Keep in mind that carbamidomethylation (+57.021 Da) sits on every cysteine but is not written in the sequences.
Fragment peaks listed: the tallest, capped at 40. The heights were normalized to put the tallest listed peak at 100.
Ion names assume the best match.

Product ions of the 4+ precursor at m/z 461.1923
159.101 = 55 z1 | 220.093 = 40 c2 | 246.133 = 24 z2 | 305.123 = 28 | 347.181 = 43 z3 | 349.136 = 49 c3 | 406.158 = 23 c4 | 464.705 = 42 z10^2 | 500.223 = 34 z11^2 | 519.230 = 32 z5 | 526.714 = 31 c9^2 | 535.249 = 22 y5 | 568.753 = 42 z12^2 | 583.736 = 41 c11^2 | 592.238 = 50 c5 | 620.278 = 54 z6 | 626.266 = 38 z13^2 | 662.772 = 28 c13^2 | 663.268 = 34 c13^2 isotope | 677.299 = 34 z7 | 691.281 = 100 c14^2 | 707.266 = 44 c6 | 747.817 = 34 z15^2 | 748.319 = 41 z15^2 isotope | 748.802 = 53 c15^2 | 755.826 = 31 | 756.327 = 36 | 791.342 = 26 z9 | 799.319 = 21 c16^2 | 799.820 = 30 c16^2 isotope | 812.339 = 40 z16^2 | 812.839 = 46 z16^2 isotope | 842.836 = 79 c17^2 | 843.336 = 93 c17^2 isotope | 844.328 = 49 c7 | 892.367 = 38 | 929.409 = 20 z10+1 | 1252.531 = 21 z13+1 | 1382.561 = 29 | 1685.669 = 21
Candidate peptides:
1. DSEGWDHAHGGGTGDTSR | high, 99%
PTMs: none | Calculated monoisotopic mass: 1840.7361 Da | Mass error: +2.2 ppm | Backbone bonds with an ion: 15 of 17 | Organism: Mus musculus | Order not fixed by the main ion series: D1-S2

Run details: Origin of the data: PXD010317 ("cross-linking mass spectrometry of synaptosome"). Source species: Mus musculus. Synaptosomes/microsomes isolated by sucrose-gradient centrifugation, cross-linked with 1 mM DSSO, reduced, alkylated, Lys-C/trypsin digested, SCX fractionated; C18 reversed-phase LC on Orbitrap with CID-MS2-MS3-ETD-MS2 acquisition. Experimental condition: run type: fraction series; strain: C57BL/6; material: cerebellum; extract: synaptosome fraction; treatment: DSSO cross-linking; fraction: SCX fraction 18. Proteins were digested with trypsin. Fragmentation by ETD; spectra measured on LTQ Orbitrap Elite.